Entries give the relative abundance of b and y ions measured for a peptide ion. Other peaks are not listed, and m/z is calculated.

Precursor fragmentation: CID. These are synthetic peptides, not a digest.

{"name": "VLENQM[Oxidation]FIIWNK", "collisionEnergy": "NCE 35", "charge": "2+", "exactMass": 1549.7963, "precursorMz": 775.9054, "mz_values": [261.156,342.202,447.235,456.245,484.257,548.286,560.319,584.304,605.308,669.829,673.403,726.371,731.339,820.472,878.408,967.507,991.492,1095.566,1104.576,1209.609,1290.655,1338.651,1404.698,1451.735], "intensity_values": [20.58,6.62,100.00,8.62,2.14,1.96,96.29,12.41,16.26,50.00,16.25,25.95,42.29,25.00,8.66,20.46,46.63,10.65,69.87,19.47,35.03,14.26,8.55,0.52], "assignment": ["y2","b3","y3","b4","y7²⁺","y8²⁺","y4","b5","y9²⁺","y10²⁺","y5","y11²⁺","b6","y6","b7","y7","b8","y8","b9","y9","b10","y10","b11","y11"]}

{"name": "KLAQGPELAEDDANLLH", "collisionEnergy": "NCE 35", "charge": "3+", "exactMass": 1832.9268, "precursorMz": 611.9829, "mz_values": [221.145,242.186,269.161,284.166,298.182,313.223,341.680,362.703,382.245,399.193,419.245,441.282,454.764,463.714,496.288,498.303,499.233,519.285,555.775,567.325,576.798,595.356,620.296,634.312,668.823,669.830,682.352,697.333,724.399,726.852,761.363,783.394,797.379,837.483,839.936,853.423,908.520,926.421,997.458,1037.563,1110.543,1338.654], "intensity_values": [0.24,2.86,12.65,1.30,0.15,15.52,4.49,2.09,19.02,4.33,18.62,24.67,48.78,18.75,43.12,8.27,19.98,62.94,10.69,39.70,62.21,3.67,1.18,34.20,3.90,33.54,38.96,17.77,20.51,25.95,8.31,23.95,100.00,36.21,27.34,2.81,42.16,65.19,15.16,5.83,1.17,0.51], "assignment": ["b4²⁺","b2","y2","y5²⁺","b6²⁺","b3","y6²⁺","b7²⁺","y3","y7²⁺","b8²⁺","b4","b9²⁺","y8²⁺","y4","b5","y9²⁺","b10²⁺","y10²⁺","y5","b11²⁺","b6","y11²⁺","b12²⁺","y12²⁺","b13²⁺","y6","y13²⁺","b7","b14²⁺","y14²⁺","b15²⁺","y7","b8","b16²⁺","y16²⁺","b9","y8","y9","b10","y10","b13"]}

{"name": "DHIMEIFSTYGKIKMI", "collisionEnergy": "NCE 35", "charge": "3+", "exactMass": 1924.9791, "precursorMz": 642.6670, "mz_values": [253.093,263.142,316.712,345.223,366.177,370.176,391.237,477.278,487.226,497.218,520.794,594.328,619.282,626.260,689.438,711.840,715.392,739.344,768.382,780.912,832.429,837.454,852.501,886.413,897.950,905.983,953.549,973.445,1040.581,1074.492,1237.556,1300.733,1535.756], "intensity_values": [27.73,14.88,2.59,2.47,33.11,7.68,10.12,14.65,25.45,18.89,51.10,35.21,81.33,64.66,38.10,14.72,31.44,44.11,34.05,62.97,53.16,100.00,32.36,27.05,66.60,7.39,8.10,4.73,24.70,1.62,2.59,0.92,3.63], "assignment": ["b2","y2","y5²⁺","y6²⁺","b3","b6²⁺","y3","y8²⁺","b8²⁺","b4","y9²⁺","y10²⁺","b10²⁺","b5","y6","b12²⁺","y12²⁺","b6","b13²⁺","y13²⁺","b14²⁺","y14²⁺","y7","b7","b15²⁺","y15²⁺","y8","b8","y9","b9","b10","y11","b13"]}

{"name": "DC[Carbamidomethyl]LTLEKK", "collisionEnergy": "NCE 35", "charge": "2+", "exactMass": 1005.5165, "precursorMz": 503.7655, "mz_values": [147.113,259.171,275.208,276.065,366.237,389.149,404.250,446.252,490.197,517.334,603.281,618.382,731.466,732.323,860.418,891.497], "intensity_values": [2.49,5.57,28.10,28.39,1.04,5.70,5.51,100.00,8.37,11.07,3.25,46.97,46.04,36.69,1.54,0.35], "assignment": ["y1","y4²⁺","y2","b2","y6²⁺","b3","y3","y7²⁺","b4","y4","b5","y5","y6","b6","b7","y7"]}

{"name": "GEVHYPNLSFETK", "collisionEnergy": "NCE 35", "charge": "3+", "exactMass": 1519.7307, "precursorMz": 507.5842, "mz_values": [147.113,187.071,189.105,212.103,248.160,262.639,286.140,293.635,306.155,342.161,362.697,377.203,399.182,423.199,455.725,468.245,499.241,524.271,549.777,572.775,586.262,611.304,618.306,637.296,667.841,683.315,687.820,724.388,797.358,838.430,910.442,935.483,997.474,1098.547,1144.542,1273.585], "intensity_values": [0.55,3.98,0.43,0.68,13.26,4.51,1.46,0.62,11.99,2.11,10.87,10.22,15.66,2.85,64.45,4.61,35.47,55.52,3.58,3.68,2.63,100.00,4.61,10.46,41.06,2.09,3.16,18.53,16.43,1.78,6.59,0.23,1.05,0.46,0.18,0.09], "assignment": ["y1","b2","y3²⁺","b4²⁺","y2","y4²⁺","b3","b5²⁺","y5²⁺","b6²⁺","y6²⁺","y3","b7²⁺","b4","b8²⁺","y8²⁺","b9²⁺","y4","y9²⁺","b10²⁺","b5","y5","y10²⁺","b11²⁺","y11²⁺","b6","b12²⁺","y6","b7","y7","b8","y8","b9","y9","b10","b11"]}